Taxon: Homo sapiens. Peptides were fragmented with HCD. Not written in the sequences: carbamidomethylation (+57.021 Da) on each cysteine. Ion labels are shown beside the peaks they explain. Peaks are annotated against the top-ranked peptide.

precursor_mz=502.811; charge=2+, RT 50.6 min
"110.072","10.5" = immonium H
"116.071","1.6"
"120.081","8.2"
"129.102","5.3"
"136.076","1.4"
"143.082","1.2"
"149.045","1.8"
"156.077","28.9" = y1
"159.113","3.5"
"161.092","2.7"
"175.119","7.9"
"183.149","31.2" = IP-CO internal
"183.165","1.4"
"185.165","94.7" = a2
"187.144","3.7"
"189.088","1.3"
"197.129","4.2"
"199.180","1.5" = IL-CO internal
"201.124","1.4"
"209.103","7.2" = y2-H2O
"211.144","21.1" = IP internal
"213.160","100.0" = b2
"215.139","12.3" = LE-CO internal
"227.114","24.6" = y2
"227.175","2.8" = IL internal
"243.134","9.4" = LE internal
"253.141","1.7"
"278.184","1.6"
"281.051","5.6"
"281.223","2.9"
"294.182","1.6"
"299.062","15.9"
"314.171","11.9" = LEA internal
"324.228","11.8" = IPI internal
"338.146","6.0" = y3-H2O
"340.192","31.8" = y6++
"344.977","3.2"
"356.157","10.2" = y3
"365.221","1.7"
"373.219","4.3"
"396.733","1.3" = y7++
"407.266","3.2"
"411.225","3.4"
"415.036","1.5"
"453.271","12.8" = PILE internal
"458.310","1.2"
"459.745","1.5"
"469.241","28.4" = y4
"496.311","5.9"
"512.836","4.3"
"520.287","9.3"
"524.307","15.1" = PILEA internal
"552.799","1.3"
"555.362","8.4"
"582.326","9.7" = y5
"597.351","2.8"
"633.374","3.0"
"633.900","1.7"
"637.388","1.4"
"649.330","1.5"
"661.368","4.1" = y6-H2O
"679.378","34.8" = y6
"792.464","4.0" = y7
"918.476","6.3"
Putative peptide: LVIPILEAH
Match confidence: confident
Protein: Dedicator of cytokinesis protein 8 (DOCK8, Q8NF50)
Measured neutral mass: 1003.607 Da
Residues whose order the peaks leave open: L1-V2